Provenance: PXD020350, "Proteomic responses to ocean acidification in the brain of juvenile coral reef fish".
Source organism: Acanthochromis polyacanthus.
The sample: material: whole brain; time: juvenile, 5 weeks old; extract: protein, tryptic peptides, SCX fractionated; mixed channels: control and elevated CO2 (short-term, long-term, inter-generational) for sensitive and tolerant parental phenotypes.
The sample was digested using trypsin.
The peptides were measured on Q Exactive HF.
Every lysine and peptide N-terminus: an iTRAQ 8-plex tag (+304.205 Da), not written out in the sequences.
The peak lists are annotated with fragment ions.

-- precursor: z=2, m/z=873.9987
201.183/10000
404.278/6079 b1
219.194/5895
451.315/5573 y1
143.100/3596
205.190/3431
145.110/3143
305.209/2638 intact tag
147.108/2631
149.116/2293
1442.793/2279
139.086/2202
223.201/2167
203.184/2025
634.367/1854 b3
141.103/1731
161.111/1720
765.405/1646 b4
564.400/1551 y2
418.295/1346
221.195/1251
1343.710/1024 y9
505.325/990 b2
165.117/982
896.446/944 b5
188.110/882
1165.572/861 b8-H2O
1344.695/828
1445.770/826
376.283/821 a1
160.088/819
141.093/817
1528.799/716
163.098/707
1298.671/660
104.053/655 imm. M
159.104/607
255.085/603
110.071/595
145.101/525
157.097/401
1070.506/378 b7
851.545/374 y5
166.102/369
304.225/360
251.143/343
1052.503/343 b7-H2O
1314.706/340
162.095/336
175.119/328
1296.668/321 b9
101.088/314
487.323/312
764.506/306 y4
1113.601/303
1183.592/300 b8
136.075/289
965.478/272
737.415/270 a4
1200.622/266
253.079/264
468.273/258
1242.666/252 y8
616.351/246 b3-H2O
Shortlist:
- VTEMMSSLLK: confident, 99%
Mass error: -3.0 ppm
Share of listed intensity explained: 31%
Cleavages seen: 9 of 9
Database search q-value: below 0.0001
Neutral mass: 1745.983 Da
Residues the ladder does not order: none